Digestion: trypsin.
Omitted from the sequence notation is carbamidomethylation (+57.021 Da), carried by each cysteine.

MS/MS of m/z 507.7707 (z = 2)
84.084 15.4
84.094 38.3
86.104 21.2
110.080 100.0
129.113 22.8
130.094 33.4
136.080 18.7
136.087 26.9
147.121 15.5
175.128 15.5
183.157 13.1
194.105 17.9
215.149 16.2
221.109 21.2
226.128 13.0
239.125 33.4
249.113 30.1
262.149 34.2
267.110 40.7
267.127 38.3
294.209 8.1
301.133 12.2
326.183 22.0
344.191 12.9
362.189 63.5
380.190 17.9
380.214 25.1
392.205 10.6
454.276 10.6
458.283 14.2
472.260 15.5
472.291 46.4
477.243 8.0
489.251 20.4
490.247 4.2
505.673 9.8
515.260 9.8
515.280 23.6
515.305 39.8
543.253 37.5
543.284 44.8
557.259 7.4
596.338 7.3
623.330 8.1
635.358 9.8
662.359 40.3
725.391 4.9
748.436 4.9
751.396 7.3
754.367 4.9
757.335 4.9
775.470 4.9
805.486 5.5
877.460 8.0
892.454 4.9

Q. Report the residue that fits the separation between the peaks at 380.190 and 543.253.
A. Measured gap 163.063 versus residue mass 163.063: a match to tyrosine (Y).

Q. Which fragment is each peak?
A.
- 267.110: b2
- 380.190: b3
- 515.260: a4
- 543.253: b4
- 877.460: y7

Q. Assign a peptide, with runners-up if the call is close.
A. HELYPLDK
ID confidence: highly likely